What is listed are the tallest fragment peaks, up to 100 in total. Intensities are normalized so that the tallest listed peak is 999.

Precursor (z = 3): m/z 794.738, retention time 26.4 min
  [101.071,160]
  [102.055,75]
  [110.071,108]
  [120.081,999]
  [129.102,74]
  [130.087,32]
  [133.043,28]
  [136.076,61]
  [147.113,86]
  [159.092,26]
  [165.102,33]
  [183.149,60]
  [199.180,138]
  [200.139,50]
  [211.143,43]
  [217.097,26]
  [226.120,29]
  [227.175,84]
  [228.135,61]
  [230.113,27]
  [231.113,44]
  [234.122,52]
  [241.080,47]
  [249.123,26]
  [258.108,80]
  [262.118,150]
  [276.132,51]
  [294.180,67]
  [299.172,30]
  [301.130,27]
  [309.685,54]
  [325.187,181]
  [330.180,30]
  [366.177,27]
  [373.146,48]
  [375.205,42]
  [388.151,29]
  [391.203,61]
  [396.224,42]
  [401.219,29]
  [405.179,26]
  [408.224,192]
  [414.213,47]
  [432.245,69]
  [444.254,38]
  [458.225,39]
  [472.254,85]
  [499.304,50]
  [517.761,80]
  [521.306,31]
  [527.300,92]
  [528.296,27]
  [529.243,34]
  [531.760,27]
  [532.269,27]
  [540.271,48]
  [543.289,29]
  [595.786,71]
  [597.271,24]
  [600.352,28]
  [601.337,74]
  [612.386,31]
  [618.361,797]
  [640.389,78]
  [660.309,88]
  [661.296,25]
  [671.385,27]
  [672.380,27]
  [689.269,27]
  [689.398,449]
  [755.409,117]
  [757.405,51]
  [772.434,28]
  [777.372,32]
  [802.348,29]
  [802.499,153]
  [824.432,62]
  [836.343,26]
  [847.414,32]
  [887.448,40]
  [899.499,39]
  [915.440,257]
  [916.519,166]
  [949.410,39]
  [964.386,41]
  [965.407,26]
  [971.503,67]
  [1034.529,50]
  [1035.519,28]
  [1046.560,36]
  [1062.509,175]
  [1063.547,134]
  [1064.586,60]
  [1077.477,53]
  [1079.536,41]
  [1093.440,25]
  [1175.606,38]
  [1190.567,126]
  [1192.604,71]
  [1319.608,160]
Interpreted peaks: 147.113 y1 +K | 294.180 y2 +F | 408.224 y3 +N | 521.306 y4 +I | 618.361 y5 +P | 309.685 y5²⁺ | 689.398 y6 +A | 916.519 y8 +NL | 227.175 b2 +IL | 527.300 b4 +YH | 755.409 b6 +LD | 915.440 b7 +C(cam) | 458.225 b7²⁺ | 1062.509 b8 +F | 531.760 b8²⁺ | 1190.567 b9 +Q | 595.786 b9²⁺ | 1319.608 b10 +E | 660.309 b10²⁺ | 847.414 b13²⁺ +FNL | 129.102 y1-H2O | 130.087 y1-NH3 | 601.337 y5-NH3 | 899.499 y8-NH3 | 1046.560 y9-NH3 | 1175.606 y10-NH3 | 199.180 a2 | 499.304 a4 | 887.448 a7 | 183.149 internal-PI-CO | 200.139 internal-NL-CO | 211.143 internal-PI | 228.135 internal-NL | 230.113 internal-QE-CO | 234.122 internal-FN-CO | 258.108 internal-QE | 262.118 internal-FN | 276.132 internal-FQ | 299.172 internal-NLA | 301.130 internal-YH | 325.187 internal-PIN | 366.177 internal-HLD | 375.205 internal-FNL | 396.224 internal-NLAP | 405.179 internal-FQE | 414.213 internal-LYH | 472.254 internal-PINF | 529.243 internal-YHLD | 101.071 immonium Q | 102.055 immonium E | 110.071 immonium H | 120.081 immonium F | 133.043 immonium C(cam) | 136.076 immonium Y
Ranked matches:
* ILYHLDC(cam)FQEFNLAPINFK (almost certain, 99%)
Molecular formula: C113H164N26O29S
Matched intensity: 75%
Backbone bonds with an ion: 14 of 18
From protein: Protein DIA2 (DIA2, Q08496)
Position in protein: 241-259
Observed mass: 2381.192 Da
Order not fixed by the main ion series: Y3-H4, L5-D6, N12-L13

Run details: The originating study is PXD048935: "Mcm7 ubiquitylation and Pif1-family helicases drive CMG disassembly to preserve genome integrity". The biological source of the sample is Saccharomyces cerevisiae. The study asks which proteins partner with the F-box protein Dia2 of the SCF-Dia2 ubiquitin ligase in budding yeast, and which partners depend on the Dia2 TPR domain. Protein A-tagged Dia2 or Dia2∆TPR was immunoprecipitated from S-phase cell extracts. Controls were TAP tag alone and TAP-tagged Sld5 of the CMG helicase. Conditions of this sample: strain: W303 background; material: cell extract immunoprecipitate; time: mid S-phase; extract: IgG immunoprecipitation, gel lane cut into 40 slices. Proteolysis was carried out with trypsin. Source instrument: Orbitrap Exploris 480.